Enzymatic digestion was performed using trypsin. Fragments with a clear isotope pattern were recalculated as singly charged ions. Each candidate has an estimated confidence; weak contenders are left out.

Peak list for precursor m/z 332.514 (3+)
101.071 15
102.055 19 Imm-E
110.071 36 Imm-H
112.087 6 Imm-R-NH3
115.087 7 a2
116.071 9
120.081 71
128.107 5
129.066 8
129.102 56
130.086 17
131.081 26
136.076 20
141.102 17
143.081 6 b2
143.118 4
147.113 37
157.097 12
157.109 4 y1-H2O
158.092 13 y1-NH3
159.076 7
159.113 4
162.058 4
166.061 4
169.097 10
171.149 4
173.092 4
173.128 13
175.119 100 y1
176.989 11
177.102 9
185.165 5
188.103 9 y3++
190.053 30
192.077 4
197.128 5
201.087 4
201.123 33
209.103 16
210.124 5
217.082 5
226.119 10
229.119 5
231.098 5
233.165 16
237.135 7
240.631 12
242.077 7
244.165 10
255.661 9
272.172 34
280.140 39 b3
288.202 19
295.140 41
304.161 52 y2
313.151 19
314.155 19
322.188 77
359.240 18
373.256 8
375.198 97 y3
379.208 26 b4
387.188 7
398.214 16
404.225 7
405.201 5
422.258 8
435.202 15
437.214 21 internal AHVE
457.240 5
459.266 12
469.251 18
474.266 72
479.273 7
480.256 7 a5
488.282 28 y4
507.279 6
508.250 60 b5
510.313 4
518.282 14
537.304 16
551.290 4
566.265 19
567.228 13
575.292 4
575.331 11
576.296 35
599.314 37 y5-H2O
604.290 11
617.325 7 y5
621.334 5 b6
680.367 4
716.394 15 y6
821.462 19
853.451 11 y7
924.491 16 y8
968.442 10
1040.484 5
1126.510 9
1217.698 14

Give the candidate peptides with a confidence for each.
AAHVELAER
Confidence: 99%